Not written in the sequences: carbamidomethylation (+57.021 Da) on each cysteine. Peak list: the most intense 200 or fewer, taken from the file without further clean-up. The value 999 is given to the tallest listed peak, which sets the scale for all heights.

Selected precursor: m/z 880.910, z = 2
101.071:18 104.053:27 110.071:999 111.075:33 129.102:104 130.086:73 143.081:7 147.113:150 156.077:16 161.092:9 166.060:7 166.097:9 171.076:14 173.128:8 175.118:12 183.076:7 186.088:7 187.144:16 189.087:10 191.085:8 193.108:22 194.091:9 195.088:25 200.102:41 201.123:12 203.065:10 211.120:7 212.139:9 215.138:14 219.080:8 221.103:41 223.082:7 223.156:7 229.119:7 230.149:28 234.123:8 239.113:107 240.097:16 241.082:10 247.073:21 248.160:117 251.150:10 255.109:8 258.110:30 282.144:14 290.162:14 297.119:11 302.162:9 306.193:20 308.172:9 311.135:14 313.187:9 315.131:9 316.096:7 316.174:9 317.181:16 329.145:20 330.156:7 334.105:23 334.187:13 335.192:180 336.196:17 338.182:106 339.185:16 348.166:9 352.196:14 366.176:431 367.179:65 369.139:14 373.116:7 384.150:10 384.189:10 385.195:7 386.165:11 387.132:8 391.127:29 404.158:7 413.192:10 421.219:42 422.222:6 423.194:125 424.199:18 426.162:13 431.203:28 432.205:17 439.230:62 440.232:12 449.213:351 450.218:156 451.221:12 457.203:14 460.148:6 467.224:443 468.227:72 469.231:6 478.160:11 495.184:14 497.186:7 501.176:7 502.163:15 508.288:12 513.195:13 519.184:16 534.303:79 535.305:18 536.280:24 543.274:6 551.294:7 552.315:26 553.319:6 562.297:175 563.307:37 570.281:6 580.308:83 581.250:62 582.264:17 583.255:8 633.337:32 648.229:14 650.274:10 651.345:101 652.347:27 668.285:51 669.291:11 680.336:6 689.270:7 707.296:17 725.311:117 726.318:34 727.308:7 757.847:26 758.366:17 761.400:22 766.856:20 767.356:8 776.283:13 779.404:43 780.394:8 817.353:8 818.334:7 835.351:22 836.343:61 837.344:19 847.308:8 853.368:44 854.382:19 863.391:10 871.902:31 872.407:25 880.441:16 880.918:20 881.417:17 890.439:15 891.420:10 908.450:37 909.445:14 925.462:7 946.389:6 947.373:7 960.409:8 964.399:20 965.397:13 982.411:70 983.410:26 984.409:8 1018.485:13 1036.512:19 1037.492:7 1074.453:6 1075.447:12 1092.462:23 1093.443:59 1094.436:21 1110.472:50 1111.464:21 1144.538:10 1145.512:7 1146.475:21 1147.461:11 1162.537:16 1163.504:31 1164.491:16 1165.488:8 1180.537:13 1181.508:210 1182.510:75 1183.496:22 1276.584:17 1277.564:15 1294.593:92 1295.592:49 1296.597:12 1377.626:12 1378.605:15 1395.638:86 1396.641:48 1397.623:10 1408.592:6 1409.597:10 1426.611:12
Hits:
#1 (fo)-SLHTIAQEQGSMDSTK | 0.90
Molecular formula: C71H117N21O29S; Intensity explained: 83%; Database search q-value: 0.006; Observed mass: 1759.805 Da
Interpreted peaks: {"101.071": "Imm-Q", "104.053": "Imm-M", "110.071": "Imm-H", "111.075": "Imm-H 13C", "129.102": "y1-H2O", "130.086": "y1-NH3", "147.113": "y1", "161.092": "internal ST-CO", "171.076": "internal ST-H2O", "186.088": "internal QG", "187.144": "internal TI-CO", "189.087": "internal ST", "191.085": "internal SM-CO", "200.102": "internal AQ", "201.123": "a2", "203.065": "internal DS", "211.120": "internal HT-CO", "215.138": "internal TI", "219.080": "internal SM", "221.103": "internal HT-H2O", "223.156": "internal LH-CO", "229.119": "b2", "230.149": "y2-H2O", "239.113": "internal HT", "240.097": "internal QE-H2O", "247.073": "internal MD", "248.160": "y2", "251.150": "internal LH", "258.110": "internal QE", "297.119": "internal EQG-H2O", "311.135": "internal AQE-H2O", "313.187": "internal IAQ", "315.131": "internal EQG", "316.096": "internal SMD-H2O", "317.181": "y3-H2O", "329.145": "internal AQE", "334.105": "internal SMD", "334.187": "internal LHT-H2O", "335.192": "y3", "336.196": "y3 13C", "338.182": "a3", "339.185": "a3 13C", "348.166": "b3-H2O", "352.196": "internal LHT", "366.176": "b3", "367.179": "b3 13C", "386.165": "internal QEQ", "391.127": "internal GSMD", "404.158": "internal QGSM", "432.205": "y4-H2O", "439.230": "a4", "440.232": "a4 13C", "449.213": "b4-H2O", "450.218": "b4-H2O 13C", "451.221": "b4-H2O 13C2", "457.203": "internal AQEQ", "467.224": "b4", "468.227": "b4 13C", "469.231": "b4 13C2", "552.315": "a5", "553.319": "a5 13C", "562.297": "b5-H2O", "580.308": "b5", "582.264": "b11-NH3++", "633.337": "b6-H2O", "650.274": "y6-H2O", "651.345": "b6", "652.347": "b6 13C", "668.285": "y6", "669.291": "y6 13C", "707.296": "y7-H2O", "725.311": "y7", "726.318": "y7 13C", "757.847": "y14-H2O++", "766.856": "y14++", "767.356": "y14++ 13C", "779.404": "b7", "835.351": "y8-H2O", "836.343": "y8-NH3", "837.344": "y8-NH3 13C", "853.368": "y8", "871.902": "parent-H2O++", "872.407": "parent-H2O++ 13C", "890.439": "b8-H2O", "891.420": "b8-NH3", "908.450": "b8", "964.399": "y9-H2O", "965.397": "y9-H2O 13C", "982.411": "y9", "983.410": "y9 13C", "984.409": "y9 13C2", "1018.485": "b9-H2O", "1036.512": "b9", "1092.462": "y10-H2O", "1093.443": "y10-NH3", "1110.472": "y10", "1162.537": "b11-H2O", "1163.504": "y11-H2O", "1164.491": "y11-NH3", "1165.488": "y11-NH3 13C", "1181.508": "y11", "1182.510": "y11 13C", "1276.584": "y12-H2O", "1277.564": "y12-NH3", "1294.593": "y12", "1295.592": "y12 13C", "1296.597": "y12 13C2", "1377.626": "y13-H2O", "1378.605": "y13-NH3", "1395.638": "y13", "1396.641": "y13 13C", "1409.597": "b13-NH3", "1426.611": "b13"}

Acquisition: Digestion: trypsin. The mass spectrometer used for acquisition was Q Exactive.